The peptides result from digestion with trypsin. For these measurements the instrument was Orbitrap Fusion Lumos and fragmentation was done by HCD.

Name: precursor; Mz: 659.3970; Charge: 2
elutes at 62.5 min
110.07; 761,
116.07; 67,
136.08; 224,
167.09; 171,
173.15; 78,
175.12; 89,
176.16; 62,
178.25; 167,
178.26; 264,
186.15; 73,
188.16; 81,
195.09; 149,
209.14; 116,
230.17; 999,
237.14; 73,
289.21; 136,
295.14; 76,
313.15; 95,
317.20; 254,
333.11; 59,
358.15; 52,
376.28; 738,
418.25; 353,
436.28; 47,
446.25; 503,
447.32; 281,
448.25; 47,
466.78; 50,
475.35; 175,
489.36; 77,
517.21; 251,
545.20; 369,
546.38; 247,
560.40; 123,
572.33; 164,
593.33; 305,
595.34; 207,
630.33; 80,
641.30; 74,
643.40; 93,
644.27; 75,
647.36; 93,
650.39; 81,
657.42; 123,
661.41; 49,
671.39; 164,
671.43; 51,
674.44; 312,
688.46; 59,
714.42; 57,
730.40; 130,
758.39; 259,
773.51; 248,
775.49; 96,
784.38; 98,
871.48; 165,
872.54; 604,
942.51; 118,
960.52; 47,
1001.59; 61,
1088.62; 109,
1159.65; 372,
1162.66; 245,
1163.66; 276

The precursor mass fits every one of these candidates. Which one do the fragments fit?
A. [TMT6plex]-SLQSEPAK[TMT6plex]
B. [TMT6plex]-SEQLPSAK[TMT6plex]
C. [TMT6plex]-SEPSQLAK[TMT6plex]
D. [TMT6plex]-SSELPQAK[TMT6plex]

[TMT6plex]-SEPSQLAK[TMT6plex], listed as C.

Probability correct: 0.99
Fragment annotation:
m/z 230.17: intact tag
m/z 376.28: y1
m/z 872.54: y6
m/z 446.25: b2
m/z 418.25: a2
m/z 447.32: y2
m/z 758.39: b5
m/z 317.20: b1
m/z 871.48: b6
m/z 289.21: a1
m/z 730.40: a5
m/z 560.40: y3
m/z 942.51: b7
m/z 775.49: y5
m/z 313.15: int(PSQ)
m/z 650.39: parent-H2O 2+
m/z 630.33: b4
m/z 295.14: int(PSQ-H2O)
m/z 1001.59: y7
m/z 688.46: y4
m/z 671.43: y4-NH3